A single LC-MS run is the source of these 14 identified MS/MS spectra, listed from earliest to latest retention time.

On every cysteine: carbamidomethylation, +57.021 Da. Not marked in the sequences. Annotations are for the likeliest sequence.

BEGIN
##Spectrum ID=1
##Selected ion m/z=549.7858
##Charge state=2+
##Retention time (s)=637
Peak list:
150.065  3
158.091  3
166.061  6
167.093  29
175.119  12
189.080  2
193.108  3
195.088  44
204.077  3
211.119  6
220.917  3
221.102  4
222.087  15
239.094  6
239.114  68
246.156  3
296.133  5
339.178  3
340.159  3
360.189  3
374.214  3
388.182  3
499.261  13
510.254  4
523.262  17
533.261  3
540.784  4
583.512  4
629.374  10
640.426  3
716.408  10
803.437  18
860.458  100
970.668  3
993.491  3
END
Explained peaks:
y1-NH3: 158.091
internal-HG-CO: 167.093
y1: 175.119
internal-HG: 195.088
a2: 211.119
b2-H2O: 221.102
b2: 239.114
y2: 246.156
b3: 296.133
y3: 374.214
y10^2: 499.261
precursor-H2O^2: 540.784
y6: 629.374
y7: 716.408
y8: 803.437
y9: 860.458
Rank 1: THGSSGVVQAR
Reliability: 99%
Species: Dictyostelium discoideum; Measured neutral mass: 1097.557 Da

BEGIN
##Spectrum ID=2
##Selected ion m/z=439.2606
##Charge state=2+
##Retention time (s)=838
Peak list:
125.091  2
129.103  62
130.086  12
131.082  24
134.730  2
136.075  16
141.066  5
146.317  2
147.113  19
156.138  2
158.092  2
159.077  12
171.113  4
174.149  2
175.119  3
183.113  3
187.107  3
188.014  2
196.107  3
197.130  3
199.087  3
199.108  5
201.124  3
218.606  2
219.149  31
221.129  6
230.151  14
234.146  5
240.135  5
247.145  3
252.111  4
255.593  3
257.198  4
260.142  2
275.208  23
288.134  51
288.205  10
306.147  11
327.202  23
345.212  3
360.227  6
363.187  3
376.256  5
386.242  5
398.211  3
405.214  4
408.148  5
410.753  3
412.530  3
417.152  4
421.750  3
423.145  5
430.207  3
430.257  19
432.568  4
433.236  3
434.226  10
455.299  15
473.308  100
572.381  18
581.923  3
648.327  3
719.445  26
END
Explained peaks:
y1-H2O: 129.103
y1-NH3: 130.086
a2: 131.082
b2-H2O: 141.066
y1: 147.113
b2: 159.077
internal-PT-CO: 171.113
internal-VP: 197.130
internal-PT: 199.108
internal-FV-CO: 219.149
internal-TK: 230.151
internal-FV: 247.145
y2-H2O: 257.198
y2: 275.208
b3-H2O: 288.134
b3: 306.147
internal-PTK: 327.202
y6^2: 360.227
y3: 376.256
b4: 405.214
y7^2: 410.753
precursor-H2O^2: 430.257
y4-H2O: 455.299
y4: 473.308
y5: 572.381
y6: 719.445
Rank 1: GTFVPTKK
Reliability: 99%
Species: Dictyostelium discoideum; Measured neutral mass: 876.507 Da

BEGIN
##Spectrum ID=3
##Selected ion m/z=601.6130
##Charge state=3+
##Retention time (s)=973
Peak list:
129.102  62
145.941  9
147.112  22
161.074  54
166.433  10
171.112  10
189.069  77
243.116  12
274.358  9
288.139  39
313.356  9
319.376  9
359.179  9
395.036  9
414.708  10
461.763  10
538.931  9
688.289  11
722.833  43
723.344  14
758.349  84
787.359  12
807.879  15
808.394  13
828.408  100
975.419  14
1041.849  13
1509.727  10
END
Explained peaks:
y1-H2O: 129.102
y1: 147.112
a2: 161.074
internal-VA: 171.112
b2: 189.069
b3: 288.139
b4: 359.179
y7^2: 414.708
y13^2: 722.833
y14^2: 758.349
y15^2: 807.879
y7: 828.408
b10: 975.419
Rank 1: GMVAGDSKNDPPQETEK
Reliability: 90%
Measured neutral mass: 1801.817 Da

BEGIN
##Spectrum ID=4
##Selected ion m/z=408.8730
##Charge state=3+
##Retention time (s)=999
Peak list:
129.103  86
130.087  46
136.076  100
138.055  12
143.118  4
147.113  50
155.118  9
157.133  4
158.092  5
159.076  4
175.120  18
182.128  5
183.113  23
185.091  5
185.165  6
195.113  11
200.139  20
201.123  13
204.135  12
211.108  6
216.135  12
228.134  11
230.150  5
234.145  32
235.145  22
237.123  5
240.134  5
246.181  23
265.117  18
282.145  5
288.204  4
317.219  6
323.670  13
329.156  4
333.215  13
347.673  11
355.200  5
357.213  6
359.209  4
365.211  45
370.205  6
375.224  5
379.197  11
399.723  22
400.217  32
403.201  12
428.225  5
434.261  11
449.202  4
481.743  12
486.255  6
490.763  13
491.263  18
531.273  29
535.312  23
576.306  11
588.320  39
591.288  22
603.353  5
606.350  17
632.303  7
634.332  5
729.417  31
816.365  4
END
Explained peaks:
y1-H2O: 129.103
y1-NH3: 130.087
Imm-Y: 136.076
y1: 147.113
a2: 235.145
y2: 246.181
internal-RGD: 329.156
y3-H2O: 357.213
y3: 375.224
precursor-NH3^3: 403.201
internal-VRGD: 428.225
y8^2: 481.743
y4-NH3: 486.255
y9^2: 531.273
b5: 591.288
y5: 634.332
Rank 1: YVRGDMQEVK
Reliability: 99%
Species: Dictyostelium discoideum; Measured neutral mass: 1223.597 Da

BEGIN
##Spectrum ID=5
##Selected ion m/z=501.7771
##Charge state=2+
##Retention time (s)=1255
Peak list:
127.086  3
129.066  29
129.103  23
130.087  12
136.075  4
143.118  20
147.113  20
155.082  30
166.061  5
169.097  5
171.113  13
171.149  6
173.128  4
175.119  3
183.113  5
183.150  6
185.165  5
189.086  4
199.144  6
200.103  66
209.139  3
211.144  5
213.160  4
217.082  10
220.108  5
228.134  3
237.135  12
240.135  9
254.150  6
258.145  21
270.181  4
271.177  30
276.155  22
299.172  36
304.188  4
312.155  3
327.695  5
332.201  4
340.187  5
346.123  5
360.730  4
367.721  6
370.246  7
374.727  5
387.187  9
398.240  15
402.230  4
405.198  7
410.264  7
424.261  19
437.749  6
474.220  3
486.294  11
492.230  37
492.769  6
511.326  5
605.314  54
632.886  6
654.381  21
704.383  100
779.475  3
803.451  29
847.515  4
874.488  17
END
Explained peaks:
b2: 129.066
y1-H2O: 129.103
y1-NH3: 130.087
internal-AV-CO: 143.118
y1: 147.113
internal-AV: 171.113
internal-VV-CO: 171.149
internal-VI-CO: 185.165
internal-SE-CO: 189.086
internal-VV: 199.144
b3: 200.103
internal-VI: 213.160
internal-SE: 217.082
y2-H2O: 258.145
internal-AVV: 270.181
a4: 271.177
y2: 276.155
b4: 299.172
internal-SEE: 346.123
a5: 370.246
y3-H2O: 387.187
b5: 398.240
y7^2: 402.230
y3: 405.198
y8^2: 437.749
y4-H2O: 474.220
y4: 492.230
precursor-H2O^2: 492.769
b6: 511.326
y5: 605.314
y6: 704.383
y7: 803.451
y8: 874.488
Rank 1: GAAVVISEEK
Reliability: 99%
Species: Dictyostelium discoideum; Measured neutral mass: 1001.540 Da

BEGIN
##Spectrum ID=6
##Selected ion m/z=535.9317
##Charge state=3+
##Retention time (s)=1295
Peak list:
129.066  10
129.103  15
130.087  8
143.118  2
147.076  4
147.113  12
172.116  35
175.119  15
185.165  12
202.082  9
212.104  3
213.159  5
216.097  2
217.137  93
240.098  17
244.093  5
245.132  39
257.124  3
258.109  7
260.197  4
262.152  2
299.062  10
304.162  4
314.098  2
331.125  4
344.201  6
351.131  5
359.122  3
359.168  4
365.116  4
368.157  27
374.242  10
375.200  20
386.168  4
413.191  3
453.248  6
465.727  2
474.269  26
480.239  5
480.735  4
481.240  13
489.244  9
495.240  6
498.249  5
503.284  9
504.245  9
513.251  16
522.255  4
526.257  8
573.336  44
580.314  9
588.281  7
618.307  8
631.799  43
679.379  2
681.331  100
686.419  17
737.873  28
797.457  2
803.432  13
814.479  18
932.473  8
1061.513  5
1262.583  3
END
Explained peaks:
y1-H2O: 129.103
y1-NH3: 130.087
y1: 147.113
internal-LV-CO: 185.165
internal-SN: 202.082
internal-LV: 213.159
internal-NE-CO: 216.097
a2: 217.137
internal-NE: 244.093
b2: 245.132
y2: 260.197
internal-SNE: 331.125
b3: 344.201
internal-DEGG: 359.122
y4: 374.242
y5: 503.284
y10-H2O^2: 522.255
y11^2: 588.281
y6: 618.307
y12^2: 631.799
y13^2: 681.331
y14^2: 737.873
y8: 803.432
y9: 932.473
y10: 1061.513
y12: 1262.583
Rank 1: MLVSNEEGKDEGGIK
Reliability: 99%
Species: Dictyostelium discoideum; Measured neutral mass: 1604.773 Da

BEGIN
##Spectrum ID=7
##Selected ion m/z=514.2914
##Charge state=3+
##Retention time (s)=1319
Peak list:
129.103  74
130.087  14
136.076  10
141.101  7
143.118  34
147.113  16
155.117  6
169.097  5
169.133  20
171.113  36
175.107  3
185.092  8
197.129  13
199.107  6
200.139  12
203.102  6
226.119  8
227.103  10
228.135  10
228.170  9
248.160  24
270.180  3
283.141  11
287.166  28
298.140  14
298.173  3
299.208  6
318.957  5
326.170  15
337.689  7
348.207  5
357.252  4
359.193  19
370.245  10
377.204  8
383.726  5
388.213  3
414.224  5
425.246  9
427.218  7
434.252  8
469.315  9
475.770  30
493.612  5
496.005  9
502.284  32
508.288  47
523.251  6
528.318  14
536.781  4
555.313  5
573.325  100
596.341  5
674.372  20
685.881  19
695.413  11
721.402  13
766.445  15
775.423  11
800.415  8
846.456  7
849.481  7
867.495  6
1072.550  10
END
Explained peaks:
y1-H2O: 129.103
y1-NH3: 130.087
internal-AP-CO: 141.101
a2: 143.118
y1: 147.113
internal-AP: 169.097
internal-PV-CO: 169.133
b2: 171.113
internal-TT-CO: 175.107
internal-TT-H2O: 185.092
internal-PV: 197.129
internal-TP: 199.107
internal-KA: 200.139
internal-TT: 203.102
internal-PE: 227.103
internal-VK: 228.170
y2: 248.160
b3: 270.180
y5^2: 287.166
internal-APE: 298.140
internal-AVK: 299.208
internal-PVE: 326.170
y6^2: 337.689
b7^2: 348.207
y3-H2O: 359.193
internal-AVKA: 370.245
y3: 377.204
b8^2: 383.726
y7^2: 388.213
b9-H2O^2: 425.246
internal-TPVE: 427.218
b9^2: 434.252
b5: 469.315
b10-H2O^2: 475.770
precursor-H2O^3: 508.288
y10^2: 536.781
y5-H2O: 555.313
y5: 573.325
y6: 674.372
y13^2: 685.881
b7: 695.413
y14^2: 721.402
b8: 766.445
y7: 775.423
y8: 846.456
b9-H2O: 849.481
b9: 867.495
y10: 1072.550
Rank 1: VAVKAPEATTPVETK
Reliability: 99%
Species: Dictyostelium discoideum; Measured neutral mass: 1539.852 Da

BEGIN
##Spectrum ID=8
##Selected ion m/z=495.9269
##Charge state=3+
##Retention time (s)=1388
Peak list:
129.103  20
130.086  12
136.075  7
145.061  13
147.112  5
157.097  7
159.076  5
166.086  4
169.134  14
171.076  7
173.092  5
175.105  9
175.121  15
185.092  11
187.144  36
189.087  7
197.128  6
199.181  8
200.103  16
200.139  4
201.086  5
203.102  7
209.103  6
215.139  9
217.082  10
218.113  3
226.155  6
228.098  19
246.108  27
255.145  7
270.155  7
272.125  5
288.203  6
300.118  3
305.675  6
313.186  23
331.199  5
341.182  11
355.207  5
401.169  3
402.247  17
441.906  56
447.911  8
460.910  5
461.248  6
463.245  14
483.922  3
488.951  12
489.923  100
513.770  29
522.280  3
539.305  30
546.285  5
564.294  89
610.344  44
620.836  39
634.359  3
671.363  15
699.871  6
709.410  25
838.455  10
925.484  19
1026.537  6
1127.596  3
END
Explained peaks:
b2: 145.061
internal-GT: 159.076
internal-TS-H2O: 171.076
y1: 175.121
internal-TT-H2O: 185.092
internal-TI-CO: 187.144
internal-TS: 189.087
internal-TI-H2O: 197.128
internal-TT: 203.102
internal-AH: 209.103
internal-TI: 215.139
internal-SE: 217.082
a3: 218.113
b3-H2O: 228.098
b3: 246.108
y4^2: 270.155
y2: 288.203
y5^2: 305.675
b4-H2O: 341.182
y6^2: 355.207
y3: 402.247
y12^3: 447.911
y8^2: 463.245
precursor-H2O^3: 489.923
y9^2: 513.770
y4-NH3: 522.280
y4: 539.305
y10^2: 564.294
y5: 610.344
y11^2: 620.836
y12^2: 671.363
y13^2: 699.871
y6: 709.410
y7: 838.455
y8: 925.484
y9: 1026.537
Rank 1: SGTITTSEVAHNIR
Reliability: 99%
Species: Dictyostelium discoideum; Measured neutral mass: 1484.759 Da

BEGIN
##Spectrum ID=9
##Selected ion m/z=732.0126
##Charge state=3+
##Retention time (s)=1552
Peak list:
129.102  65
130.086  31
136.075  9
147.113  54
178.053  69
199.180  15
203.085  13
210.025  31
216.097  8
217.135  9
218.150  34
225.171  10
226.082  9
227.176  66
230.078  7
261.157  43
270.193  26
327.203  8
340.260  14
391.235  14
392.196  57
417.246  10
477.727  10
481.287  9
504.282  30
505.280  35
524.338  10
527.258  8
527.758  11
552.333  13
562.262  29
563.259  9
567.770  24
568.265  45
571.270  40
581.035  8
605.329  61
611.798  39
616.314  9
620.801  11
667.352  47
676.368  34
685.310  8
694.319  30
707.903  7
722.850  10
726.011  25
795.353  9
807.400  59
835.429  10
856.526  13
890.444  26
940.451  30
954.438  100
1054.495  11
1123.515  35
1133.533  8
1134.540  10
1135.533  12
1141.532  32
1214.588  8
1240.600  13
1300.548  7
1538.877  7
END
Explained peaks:
y1-H2O: 129.102
y1-NH3: 130.086
y1: 147.113
internal-MA: 203.085
internal-SQ: 216.097
y2: 218.150
internal-DN: 230.078
b2: 270.193
y4: 417.246
y9^2: 477.727
b4: 481.287
y5: 504.282
y10^2: 527.258
b10^2: 527.758
b5: 552.333
b11-H2O^2: 562.262
b11^2: 571.270
y6: 605.329
b12-H2O^2: 611.798
b12^2: 620.801
b6: 667.352
y7: 676.368
y13^2: 685.310
b13^2: 694.319
precursor-H2O^3: 726.011
b15^2: 795.353
y8: 807.400
y9-CH4SO: 890.444
b9: 940.451
y9: 954.438
b10: 1054.495
b11-H2O: 1123.515
b11: 1141.532
b12: 1240.600
Rank 1: RLPNADGTDNSVM(ox)MATSQAAK
Reliability: 98%
Species: Dictyostelium discoideum; Measured neutral mass: 2193.016 Da

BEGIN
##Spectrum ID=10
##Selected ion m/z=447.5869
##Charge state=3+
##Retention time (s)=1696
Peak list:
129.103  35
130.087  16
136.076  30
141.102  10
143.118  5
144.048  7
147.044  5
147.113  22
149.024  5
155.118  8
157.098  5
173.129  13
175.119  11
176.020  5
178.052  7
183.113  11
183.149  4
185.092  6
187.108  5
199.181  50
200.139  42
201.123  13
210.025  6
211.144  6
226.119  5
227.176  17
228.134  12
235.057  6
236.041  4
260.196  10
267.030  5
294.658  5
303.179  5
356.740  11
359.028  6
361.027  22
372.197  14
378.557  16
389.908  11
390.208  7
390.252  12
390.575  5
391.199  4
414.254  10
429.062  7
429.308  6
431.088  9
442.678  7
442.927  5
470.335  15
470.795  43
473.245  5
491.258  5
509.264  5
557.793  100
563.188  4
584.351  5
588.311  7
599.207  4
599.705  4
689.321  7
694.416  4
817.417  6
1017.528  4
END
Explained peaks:
y1-H2O: 129.103
y1-NH3: 130.087
Imm-Y: 136.076
y1: 147.113
a2: 199.181
b2: 227.176
y9^3: 372.197
y3: 473.245
y8^2: 509.264
y9^2: 557.793
y5: 689.321
y6: 817.417
y8: 1017.528
Rank 1: IIPSLKSEYYK
Reliability: 99%
Species: Dictyostelium discoideum; Measured neutral mass: 1339.739 Da

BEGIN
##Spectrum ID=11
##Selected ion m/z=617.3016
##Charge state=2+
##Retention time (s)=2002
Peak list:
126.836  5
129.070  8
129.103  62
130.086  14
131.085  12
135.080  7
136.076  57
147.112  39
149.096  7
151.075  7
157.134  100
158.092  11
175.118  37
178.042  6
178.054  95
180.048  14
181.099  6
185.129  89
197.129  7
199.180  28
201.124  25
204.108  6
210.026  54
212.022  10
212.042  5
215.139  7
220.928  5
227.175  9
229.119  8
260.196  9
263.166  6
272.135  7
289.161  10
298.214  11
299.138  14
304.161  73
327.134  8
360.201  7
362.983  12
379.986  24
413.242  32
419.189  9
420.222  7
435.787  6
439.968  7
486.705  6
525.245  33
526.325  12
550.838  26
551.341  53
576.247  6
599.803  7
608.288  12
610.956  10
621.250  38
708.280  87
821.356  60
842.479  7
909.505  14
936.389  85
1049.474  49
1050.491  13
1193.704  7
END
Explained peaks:
a2: 157.134
y1-NH3: 158.092
y1: 175.118
b2: 185.129
internal-LL-CO: 199.180
internal-LS: 201.124
internal-LL: 227.175
internal-LD: 229.119
b3: 298.214
y2: 304.161
b4: 413.242
y3: 419.189
y9^2: 525.245
b5: 526.325
precursor-H2O^2: 608.288
y5: 621.250
y6: 708.280
y7: 821.356
y8: 936.389
y9: 1049.474
Rank 1: ALLDLSSDDER
Reliability: 99%
Species: Dictyostelium discoideum; Measured neutral mass: 1232.589 Da

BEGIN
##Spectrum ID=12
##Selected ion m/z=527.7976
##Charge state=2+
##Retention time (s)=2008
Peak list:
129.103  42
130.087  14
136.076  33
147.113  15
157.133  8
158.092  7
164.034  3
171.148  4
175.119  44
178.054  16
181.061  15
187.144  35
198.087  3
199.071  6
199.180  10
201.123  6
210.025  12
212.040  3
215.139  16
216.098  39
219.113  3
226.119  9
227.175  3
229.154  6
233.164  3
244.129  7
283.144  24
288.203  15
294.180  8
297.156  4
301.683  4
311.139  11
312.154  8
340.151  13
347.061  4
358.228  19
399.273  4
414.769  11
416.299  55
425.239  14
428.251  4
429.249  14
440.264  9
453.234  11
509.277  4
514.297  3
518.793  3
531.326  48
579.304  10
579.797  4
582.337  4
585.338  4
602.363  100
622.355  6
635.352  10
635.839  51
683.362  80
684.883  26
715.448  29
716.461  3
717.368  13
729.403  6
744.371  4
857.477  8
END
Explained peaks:
y1-NH3: 158.092
y1: 175.119
a2: 199.071
y2: 288.203
y5^2: 301.683
a3: 312.154
b3: 340.151
y6^2: 358.228
y3-NH3: 399.273
y7^2: 414.769
y3: 416.299
a4: 425.239
internal-LADK: 428.251
b4: 453.234
y4-NH3: 514.297
precursor-H2O^2: 518.793
y4: 531.326
y5-NH3: 585.338
y5: 602.363
y6: 715.448
Rank 1: (pyro)-QDLLADKIR
Reliability: 99%
Species: Dictyostelium discoideum; Measured neutral mass: 1053.581 Da

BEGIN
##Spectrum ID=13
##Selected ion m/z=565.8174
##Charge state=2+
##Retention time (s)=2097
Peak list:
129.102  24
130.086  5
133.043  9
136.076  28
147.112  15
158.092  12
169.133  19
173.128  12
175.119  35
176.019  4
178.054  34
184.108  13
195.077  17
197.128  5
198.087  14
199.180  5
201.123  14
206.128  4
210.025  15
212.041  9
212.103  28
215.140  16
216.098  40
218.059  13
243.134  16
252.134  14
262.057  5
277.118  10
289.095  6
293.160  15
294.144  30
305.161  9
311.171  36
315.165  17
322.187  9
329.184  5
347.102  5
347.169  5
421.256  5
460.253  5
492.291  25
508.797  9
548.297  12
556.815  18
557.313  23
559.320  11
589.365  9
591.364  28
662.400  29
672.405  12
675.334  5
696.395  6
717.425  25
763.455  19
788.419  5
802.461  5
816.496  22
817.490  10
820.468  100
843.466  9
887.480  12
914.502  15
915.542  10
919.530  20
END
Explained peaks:
y1-NH3: 158.092
internal-PV-CO: 169.133
y1: 175.119
a2: 184.108
b2-NH3: 195.077
internal-PV: 197.128
b2: 212.103
b3-H2O: 293.160
b3-NH3: 294.144
y2-NH3: 305.161
b3: 311.171
y2: 322.187
internal-VGTA: 329.184
y3: 421.256
y4: 492.291
y10^2: 508.797
precursor-H2O^2: 556.815
precursor-NH3^2: 557.313
y5: 591.364
y6: 662.400
y8-H2O: 802.461
y8: 820.468
y9: 919.530
Rank 1: NPVGTAVAVFR
Reliability: 99%
Species: Dictyostelium discoideum; Measured neutral mass: 1129.620 Da

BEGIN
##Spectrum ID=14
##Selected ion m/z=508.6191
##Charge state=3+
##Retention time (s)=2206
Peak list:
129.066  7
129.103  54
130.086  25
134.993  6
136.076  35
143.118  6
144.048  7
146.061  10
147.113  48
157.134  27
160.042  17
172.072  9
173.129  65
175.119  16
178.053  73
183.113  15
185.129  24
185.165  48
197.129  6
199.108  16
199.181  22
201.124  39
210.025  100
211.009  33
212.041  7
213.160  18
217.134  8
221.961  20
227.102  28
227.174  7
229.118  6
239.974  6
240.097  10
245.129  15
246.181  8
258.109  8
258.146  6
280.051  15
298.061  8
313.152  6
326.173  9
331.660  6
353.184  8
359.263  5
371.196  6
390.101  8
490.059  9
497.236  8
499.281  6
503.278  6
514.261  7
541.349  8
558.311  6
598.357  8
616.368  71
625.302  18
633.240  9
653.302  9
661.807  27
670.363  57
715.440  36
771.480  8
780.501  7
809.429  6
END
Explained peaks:
y1-H2O: 129.103
y1-NH3: 130.086
y1: 147.113
a2: 157.134
b2: 185.129
y2: 246.181
internal-PEV: 326.173
internal-EQL-H2O: 353.184
y3: 359.263
internal-EQL: 371.196
internal-PEVGN: 497.236
y5-H2O: 598.357
y5: 616.368
y12^2: 670.363
y6: 715.440
Rank 1: LAPEVGNQVEQLVK
Reliability: 90%
Species: Dictyostelium discoideum; Measured neutral mass: 1522.835 Da

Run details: The sample originates from Dictyostelium discoideum. Anti-FOS antibody bead immunoprecipitation from CHAPS lysate, elution with methylfucoside in urea, reduction, alkylation, LysC/trypsin digestion, C18 cleanup; nanoLC 75 min gradient, Q Exactive Plus, stepped HCD, top 20. Conditions of this sample: strain: AX3; genotype: wild type; treatment: immunoprecipitation with anti-O-Ser-fucose antibody; extract: anti-FOS immunoprecipitate. The proteins were cleaved with trypsin. Measured on Q Exactive Plus (HCD).